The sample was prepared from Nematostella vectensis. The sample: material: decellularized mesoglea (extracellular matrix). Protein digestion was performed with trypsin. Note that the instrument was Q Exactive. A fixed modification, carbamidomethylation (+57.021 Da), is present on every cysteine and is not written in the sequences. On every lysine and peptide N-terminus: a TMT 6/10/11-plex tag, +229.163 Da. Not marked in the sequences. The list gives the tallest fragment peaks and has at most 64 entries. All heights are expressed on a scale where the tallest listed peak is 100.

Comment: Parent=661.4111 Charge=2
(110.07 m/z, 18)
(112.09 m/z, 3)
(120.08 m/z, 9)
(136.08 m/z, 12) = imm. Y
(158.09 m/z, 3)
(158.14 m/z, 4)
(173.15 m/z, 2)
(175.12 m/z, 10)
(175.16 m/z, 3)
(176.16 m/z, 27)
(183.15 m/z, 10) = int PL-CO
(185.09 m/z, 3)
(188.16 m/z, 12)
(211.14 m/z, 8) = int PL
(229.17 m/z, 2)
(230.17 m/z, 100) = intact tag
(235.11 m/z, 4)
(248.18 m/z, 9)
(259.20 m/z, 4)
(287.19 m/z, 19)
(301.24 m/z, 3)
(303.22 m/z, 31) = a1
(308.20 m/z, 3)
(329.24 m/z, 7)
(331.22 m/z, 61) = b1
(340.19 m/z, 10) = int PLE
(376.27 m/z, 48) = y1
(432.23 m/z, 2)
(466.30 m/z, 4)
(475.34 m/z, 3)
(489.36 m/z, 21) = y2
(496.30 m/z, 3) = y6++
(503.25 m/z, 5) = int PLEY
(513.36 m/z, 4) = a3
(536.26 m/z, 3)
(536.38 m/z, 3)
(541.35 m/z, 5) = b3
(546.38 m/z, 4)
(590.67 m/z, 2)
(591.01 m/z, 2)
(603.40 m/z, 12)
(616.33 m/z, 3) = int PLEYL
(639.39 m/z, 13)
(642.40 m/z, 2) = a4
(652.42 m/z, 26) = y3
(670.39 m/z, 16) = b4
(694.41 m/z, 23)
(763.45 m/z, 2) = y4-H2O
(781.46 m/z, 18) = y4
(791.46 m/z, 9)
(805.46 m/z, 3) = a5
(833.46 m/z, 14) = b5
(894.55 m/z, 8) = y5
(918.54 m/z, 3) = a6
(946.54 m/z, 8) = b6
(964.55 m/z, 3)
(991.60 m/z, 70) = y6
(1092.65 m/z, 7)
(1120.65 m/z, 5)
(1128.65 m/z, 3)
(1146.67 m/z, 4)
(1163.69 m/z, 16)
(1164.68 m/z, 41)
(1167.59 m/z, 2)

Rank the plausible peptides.
1) TPLEYLK (confidence 99%)

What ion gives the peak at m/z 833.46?
That's b5 at m/z 833.46, in other words the first 5 residues (TPLEY), charge 1+.

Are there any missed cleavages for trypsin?
Missed sites: 0.

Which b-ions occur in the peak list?
b1, b3, b4, b5 and b6.

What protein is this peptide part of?
RAVE complex protein Rav1 C-terminal domain-containing protein (NEMVEDRAFT_v1g205527, A7S1Y0), residues 441 to 447.